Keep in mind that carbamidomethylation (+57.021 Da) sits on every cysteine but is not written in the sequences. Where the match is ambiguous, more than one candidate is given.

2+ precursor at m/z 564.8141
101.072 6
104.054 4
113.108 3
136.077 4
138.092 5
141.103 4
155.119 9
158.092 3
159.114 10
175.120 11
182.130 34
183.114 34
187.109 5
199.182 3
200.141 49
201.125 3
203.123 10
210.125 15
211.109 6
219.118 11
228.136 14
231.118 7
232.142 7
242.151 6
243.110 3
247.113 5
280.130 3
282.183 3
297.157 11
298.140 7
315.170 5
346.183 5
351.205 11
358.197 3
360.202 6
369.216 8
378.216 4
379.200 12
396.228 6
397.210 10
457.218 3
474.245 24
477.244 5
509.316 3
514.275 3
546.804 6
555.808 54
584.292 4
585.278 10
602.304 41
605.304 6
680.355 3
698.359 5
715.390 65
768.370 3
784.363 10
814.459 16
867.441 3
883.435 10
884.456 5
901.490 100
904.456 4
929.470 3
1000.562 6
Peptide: QVSVLQNQGR
Confidence in the match: high, 99%
Alternatives: none
Elemental formula: C46H81N17O16 | Theoretical neutral mass: 1127.6047 Da | Error: +7.9 ppm | Bond coverage: 9 of 9 | Protein's organism: Homo sapiens
Fragment assignments: 101.072 a1 | 158.092 y1-NH3 | 159.114 int(VS-CO) | 175.120 y1 | 187.109 int(VS) | 200.141 a2 | 210.125 b2-H2O | 211.109 b2-NH3 | 228.136 b2 | 232.142 y2 | 242.151 int(LQ) | 243.110 int(QN) | 297.157 b3-H2O | 298.140 b3-NH3 | 315.170 b3 | 358.197 y6²⁺ | 360.202 y3 | 396.228 b4-H2O | 397.210 b4-NH3 | 457.218 y4-NH3 | 474.245 y4 | 509.316 b5-H2O | 555.808 precursor-H2O²⁺ | 585.278 y5-NH3 | 602.304 y5 | 698.359 y6-NH3 | 715.390 y6 | 814.459 y7 | 884.456 y8-NH3 | 901.490 y8 | 1000.562 y9

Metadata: The analysed material came from Homo sapiens. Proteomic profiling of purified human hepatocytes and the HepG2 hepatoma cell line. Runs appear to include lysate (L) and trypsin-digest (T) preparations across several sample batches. Sample conditions: method: Q Exactive, LC-MS/MS. Precursors were fragmented using HCD.